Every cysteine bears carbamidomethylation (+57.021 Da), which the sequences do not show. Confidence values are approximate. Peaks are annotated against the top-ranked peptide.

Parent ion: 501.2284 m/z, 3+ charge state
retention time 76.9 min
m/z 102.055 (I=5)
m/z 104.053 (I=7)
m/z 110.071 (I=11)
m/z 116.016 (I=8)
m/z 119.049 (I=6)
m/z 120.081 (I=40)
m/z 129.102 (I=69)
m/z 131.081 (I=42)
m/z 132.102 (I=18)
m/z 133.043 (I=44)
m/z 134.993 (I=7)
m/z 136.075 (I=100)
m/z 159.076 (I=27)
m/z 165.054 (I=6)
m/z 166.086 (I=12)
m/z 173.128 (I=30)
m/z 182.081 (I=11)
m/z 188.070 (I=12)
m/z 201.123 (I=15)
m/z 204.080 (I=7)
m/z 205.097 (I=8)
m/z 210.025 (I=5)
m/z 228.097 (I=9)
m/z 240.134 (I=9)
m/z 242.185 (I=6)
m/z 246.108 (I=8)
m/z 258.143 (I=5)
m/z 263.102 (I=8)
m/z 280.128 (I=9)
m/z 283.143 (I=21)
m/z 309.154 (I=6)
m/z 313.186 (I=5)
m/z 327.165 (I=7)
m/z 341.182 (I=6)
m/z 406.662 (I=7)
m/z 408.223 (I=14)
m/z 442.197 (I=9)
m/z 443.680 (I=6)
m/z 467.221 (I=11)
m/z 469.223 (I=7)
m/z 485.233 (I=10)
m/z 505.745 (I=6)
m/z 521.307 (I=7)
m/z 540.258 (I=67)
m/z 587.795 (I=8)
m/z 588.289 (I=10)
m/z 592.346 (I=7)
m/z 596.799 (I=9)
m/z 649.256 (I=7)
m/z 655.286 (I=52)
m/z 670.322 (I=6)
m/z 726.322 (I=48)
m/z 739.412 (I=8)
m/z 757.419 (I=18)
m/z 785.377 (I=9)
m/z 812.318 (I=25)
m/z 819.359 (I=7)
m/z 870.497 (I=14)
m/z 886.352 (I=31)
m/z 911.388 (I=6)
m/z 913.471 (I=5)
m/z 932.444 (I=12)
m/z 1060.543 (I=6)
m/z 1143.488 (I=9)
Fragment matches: 136.075 (imm. Y), 540.258 (y4), 655.286 (y5), 726.322 (y6), 133.043 (imm. C(cam)), 131.081 (a2), 886.352 (y7), 173.128 (int. SI-CO), 159.076 (b2), 201.123 (int. SI), 182.081 (y1), 485.233 (b6-H2O), 228.097 (b3-H2O), 240.134 (int. SIG-H2O), 1143.488 (y10), 246.108 (b3), 469.223 (y3), 104.053 (imm. M), 341.182 (b4-H2O), 443.680 (y7++), 258.143 (int. SIG)
Potential peptides: {"SASIGSLCADARMY": "99%"}
PTMs: only the fixed ones
Formula: C61H100N18O22S2
Theoretical neutral mass: 1500.6701 Da
Mass error: -4.5 ppm
Matched intensity: 53%
Cleavages seen: 9 of 13
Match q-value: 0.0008
Protein match: Myelin proteolipid protein (PLP1, P60201)
Cleavage: one end was not made by the enzyme

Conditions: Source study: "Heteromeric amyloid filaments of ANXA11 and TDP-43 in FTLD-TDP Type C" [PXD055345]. Origin (species): Homo sapiens. Sample conditions: material: prefrontal cortex, sarkosyl-insoluble filament extract; clinical group: FTLD-TDP type C; extract: sarkosyl-insoluble, chymotrypsin digest; fraction: 4. The digest was prepared with chymotrypsin. The peptide ions were fragmented by HCD; the mass spectrometer was Q Exactive Plus.